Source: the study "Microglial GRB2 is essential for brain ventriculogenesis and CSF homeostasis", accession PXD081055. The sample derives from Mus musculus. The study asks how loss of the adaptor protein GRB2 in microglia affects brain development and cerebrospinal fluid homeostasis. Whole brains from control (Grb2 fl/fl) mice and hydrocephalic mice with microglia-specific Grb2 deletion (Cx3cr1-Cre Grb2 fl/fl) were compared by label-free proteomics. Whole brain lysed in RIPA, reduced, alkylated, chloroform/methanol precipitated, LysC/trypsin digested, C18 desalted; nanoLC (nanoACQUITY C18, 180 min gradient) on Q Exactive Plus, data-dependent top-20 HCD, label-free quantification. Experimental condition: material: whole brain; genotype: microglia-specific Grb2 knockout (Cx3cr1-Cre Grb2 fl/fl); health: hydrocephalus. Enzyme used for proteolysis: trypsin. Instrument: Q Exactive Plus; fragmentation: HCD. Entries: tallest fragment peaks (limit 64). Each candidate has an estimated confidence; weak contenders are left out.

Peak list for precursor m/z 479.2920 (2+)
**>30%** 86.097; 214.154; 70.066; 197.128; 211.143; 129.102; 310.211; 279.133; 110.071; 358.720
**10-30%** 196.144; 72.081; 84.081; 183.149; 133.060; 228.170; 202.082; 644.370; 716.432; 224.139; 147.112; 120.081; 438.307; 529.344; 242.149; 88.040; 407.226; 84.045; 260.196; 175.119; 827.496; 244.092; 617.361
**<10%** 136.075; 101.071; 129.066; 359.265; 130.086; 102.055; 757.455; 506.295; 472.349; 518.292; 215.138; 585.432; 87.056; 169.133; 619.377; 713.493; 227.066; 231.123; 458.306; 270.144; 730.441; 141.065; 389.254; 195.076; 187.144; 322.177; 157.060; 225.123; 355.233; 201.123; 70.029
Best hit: DQQLLVLK with an M+1 precursor (0.90); NLLVETIR (0.05)
Mods: none
Molecular formula: C43H77N11O13
Calculated mass: 955.5702 Da
Intensity explained: 29%
Peak annotations, taking the likeliest candidate: 147.112 = y1, 260.196 = y2, 359.265 = y3, 472.349 = y4, 585.432 = y5, 713.493 = y6, 244.092 = b2, 129.102 = y1-H2O, 130.086 = y1-NH3, 227.066 = b2-NH3, 88.040 = a1, 355.233 = internal QLL, 72.081 = Imm-V, 84.045 = Imm-Q-NH3, 84.081 = Imm-K-NH3, 86.097 = Imm-L/I, 101.071 = Imm-Q
Likely interfering peptide: KHLEINPDHPIVETLR (4+), giving 175.119 = y1, 518.292 = y4, 617.361 = y5, 730.441 = y6, 827.496 = y7